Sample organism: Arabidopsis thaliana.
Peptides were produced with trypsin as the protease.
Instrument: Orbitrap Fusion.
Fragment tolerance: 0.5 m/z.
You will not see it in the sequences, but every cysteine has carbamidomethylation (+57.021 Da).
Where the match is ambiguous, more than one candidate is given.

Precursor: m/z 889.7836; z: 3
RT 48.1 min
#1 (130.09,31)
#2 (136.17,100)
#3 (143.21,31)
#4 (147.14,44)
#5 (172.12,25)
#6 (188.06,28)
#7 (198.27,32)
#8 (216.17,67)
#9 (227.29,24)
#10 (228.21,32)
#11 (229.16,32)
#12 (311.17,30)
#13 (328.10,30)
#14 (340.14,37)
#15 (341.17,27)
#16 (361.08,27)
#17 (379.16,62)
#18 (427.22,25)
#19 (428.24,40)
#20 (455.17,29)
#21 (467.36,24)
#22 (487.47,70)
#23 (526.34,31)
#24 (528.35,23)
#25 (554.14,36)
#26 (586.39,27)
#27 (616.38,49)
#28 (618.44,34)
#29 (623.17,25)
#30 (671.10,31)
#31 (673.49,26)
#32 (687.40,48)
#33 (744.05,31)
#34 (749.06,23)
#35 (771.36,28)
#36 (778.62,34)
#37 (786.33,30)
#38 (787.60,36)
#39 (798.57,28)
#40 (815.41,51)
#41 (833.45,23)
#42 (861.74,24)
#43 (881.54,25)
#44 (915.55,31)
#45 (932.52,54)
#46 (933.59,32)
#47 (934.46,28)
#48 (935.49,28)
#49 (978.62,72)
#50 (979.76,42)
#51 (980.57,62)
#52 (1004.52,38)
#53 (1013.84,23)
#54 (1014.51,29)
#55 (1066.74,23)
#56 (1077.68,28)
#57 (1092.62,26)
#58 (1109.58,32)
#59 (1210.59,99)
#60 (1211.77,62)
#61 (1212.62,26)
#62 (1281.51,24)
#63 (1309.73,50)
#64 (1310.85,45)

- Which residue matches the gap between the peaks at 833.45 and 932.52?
  The gap comes to 99.07. The residue that fits is valine (V), residue mass 99.07.

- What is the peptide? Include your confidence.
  {"NTYPELDVVGGNVVTMYQAENLIK": "confident"}

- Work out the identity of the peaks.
  147.14 y1, 487.47 y4, 616.38 y5, 687.40 y6, 815.41 y7, 978.62 y8, 1109.58 y9, 1210.59 y10, 1309.73 y11, 216.17 b2, 379.16 b3, 833.45 b7, 932.52 b8, 1092.62 y9-NH3, 361.08 b3-H2O, 1014.51 b9-NH3, 188.06 a2, 771.36 b15-H2O++ or b15-NH3++, 136.17 Y immonium, 933.59 b8 13C, 979.76 y8 13C, 1211.77 y10 13C, 1310.85 y11 13C